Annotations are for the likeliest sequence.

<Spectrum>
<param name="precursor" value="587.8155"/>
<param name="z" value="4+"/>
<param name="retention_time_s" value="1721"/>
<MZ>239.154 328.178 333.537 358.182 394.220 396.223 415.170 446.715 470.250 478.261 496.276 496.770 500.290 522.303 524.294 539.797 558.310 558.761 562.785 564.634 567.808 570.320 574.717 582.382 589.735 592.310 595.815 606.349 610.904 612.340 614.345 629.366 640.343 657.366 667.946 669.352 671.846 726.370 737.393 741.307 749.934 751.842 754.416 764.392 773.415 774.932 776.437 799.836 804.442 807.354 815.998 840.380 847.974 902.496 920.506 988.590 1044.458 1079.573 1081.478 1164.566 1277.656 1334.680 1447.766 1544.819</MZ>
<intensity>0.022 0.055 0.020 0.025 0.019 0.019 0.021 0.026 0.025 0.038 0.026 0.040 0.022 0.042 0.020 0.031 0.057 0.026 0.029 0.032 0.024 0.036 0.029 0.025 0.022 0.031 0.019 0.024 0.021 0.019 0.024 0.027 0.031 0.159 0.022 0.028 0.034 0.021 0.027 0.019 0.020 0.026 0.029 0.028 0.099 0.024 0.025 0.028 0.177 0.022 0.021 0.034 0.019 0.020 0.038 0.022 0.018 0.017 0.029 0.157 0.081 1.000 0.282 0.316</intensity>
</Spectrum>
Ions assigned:
496.770 → y8^2
1164.566 → y10
1277.656 → y11
1334.680 → y12
1447.766 → y13
1544.819 → y14
564.634 → y15^3
754.416 → y20^3
358.182 → b3
558.310 → b5
657.366 → b6
804.442 → b7
328.178 → y6-H2O^2
764.392 → y14-NH3^2
640.343 → b6-NH3
612.340 → b12-H2O^2
776.437 → a7
Ranking: {"SNRVTVFPIGIGDRYDAAQLR": "99%"}
Chemical formula: C103H166N32O31
Intensity explained: 67%
Backbone bonds with an ion: 10 of 20
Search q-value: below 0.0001
Taxon: Homo sapiens

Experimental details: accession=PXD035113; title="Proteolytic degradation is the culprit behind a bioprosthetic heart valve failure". organism=Homo sapiens. Digest: trypsin. The mass spectrometer was maXis.